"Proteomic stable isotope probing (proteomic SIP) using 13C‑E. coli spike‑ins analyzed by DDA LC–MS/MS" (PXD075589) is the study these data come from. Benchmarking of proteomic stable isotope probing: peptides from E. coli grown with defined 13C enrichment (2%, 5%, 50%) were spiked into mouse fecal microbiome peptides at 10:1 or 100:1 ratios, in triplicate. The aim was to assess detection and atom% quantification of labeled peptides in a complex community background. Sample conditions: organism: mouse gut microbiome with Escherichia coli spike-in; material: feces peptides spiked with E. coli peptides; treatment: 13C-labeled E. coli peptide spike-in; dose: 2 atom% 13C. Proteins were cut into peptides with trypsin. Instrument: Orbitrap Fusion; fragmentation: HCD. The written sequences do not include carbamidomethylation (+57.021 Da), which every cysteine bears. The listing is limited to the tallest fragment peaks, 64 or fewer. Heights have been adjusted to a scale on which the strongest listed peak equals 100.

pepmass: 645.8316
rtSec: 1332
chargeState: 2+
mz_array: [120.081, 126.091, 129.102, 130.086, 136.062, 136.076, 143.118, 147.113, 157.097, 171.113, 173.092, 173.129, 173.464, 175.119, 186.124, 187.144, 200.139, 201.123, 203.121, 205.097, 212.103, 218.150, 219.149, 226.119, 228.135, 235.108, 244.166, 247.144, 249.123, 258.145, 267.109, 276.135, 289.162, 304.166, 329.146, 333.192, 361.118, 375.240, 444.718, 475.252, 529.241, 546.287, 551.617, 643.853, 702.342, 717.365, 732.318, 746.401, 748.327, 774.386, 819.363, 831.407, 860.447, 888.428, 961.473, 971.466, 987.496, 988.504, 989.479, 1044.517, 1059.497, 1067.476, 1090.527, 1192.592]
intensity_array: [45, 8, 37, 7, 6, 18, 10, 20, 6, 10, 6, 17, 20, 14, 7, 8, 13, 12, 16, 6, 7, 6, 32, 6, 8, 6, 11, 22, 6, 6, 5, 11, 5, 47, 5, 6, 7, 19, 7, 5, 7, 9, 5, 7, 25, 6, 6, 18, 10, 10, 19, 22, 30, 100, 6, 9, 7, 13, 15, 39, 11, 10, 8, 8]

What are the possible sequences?
VFGVGGGGSNAVNR, probability 99%

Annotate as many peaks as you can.
immonium F (120.08), y1 (175.12), a2 (219.15), b2 (247.14), y2 (289.16), b3 (304.17), y10++ (444.72), y7 (717.37), y8 (774.39), y9 (831.41), y10 (888.43), y11 (987.50), y12 (1044.52)